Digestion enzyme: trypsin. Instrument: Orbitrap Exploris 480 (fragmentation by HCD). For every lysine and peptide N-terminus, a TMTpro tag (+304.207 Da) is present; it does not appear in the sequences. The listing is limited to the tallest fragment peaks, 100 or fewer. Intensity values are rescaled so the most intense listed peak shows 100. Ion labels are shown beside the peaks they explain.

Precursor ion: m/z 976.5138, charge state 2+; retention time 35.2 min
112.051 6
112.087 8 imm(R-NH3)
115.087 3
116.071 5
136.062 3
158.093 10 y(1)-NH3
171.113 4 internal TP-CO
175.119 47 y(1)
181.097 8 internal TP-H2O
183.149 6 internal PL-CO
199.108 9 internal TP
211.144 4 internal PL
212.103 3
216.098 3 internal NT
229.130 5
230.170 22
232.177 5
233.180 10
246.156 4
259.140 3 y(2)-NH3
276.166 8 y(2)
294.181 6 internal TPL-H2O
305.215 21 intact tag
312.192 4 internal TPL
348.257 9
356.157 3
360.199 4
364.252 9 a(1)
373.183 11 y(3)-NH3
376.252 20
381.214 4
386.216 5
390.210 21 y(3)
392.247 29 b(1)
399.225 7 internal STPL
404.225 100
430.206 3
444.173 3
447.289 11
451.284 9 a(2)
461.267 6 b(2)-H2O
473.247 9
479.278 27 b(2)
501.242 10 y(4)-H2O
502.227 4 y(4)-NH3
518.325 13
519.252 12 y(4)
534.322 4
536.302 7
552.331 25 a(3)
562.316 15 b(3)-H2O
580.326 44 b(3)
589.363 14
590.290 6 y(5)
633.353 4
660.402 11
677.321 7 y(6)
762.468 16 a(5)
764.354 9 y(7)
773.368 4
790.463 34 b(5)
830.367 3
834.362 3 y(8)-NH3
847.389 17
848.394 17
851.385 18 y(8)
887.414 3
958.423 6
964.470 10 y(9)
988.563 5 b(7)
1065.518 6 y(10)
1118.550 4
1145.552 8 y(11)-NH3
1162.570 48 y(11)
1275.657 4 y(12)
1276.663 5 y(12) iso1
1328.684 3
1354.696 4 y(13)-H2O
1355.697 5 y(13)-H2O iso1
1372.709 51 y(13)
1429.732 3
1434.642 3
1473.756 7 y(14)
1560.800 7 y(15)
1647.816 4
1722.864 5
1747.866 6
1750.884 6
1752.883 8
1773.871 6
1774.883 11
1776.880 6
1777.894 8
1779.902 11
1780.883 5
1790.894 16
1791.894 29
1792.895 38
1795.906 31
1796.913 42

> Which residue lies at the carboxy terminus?
R, arginine.

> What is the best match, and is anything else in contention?
SSTPLPTISSSAENTR
P(correct): 99%